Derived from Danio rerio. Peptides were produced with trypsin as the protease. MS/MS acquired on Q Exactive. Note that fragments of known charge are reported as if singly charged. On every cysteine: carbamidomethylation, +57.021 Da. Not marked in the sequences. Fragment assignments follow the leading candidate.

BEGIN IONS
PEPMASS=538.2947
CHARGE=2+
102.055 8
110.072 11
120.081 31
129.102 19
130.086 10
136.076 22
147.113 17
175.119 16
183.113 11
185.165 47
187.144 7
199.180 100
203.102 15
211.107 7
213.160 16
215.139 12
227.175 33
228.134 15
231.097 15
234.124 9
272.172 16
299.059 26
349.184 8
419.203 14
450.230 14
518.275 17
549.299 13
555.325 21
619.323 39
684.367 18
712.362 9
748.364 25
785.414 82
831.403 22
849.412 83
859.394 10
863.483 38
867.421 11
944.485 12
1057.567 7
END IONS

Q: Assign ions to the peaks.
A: y1 at 175.119, y2 at 272.172, y3 at 419.203, y4 at 518.275, y5 at 619.323, y6 at 748.364, y7 at 849.412, b2 at 227.175, y5-CH4SO at 555.325, y6-CH4SO at 684.367, y7-CH4SO at 785.414, y7-H2O at 831.403, y8-H2O at 944.485, a2 at 199.180, internal LT-CO at 187.144, internal TE-CO at 203.102, internal LT at 215.139, internal TE at 231.097, immonium E at 102.055

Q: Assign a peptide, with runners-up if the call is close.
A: LLTETVM(ox)PR, very high

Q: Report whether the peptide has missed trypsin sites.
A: There are none.

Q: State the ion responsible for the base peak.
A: m/z: 199.180 | Ion: a2 | Description: the first 2 residues (LL), charge 1+, minus CO

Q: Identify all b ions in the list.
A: b2.

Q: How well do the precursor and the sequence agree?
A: The calculated m/z is 538.2944, so the error is +0.5 ppm.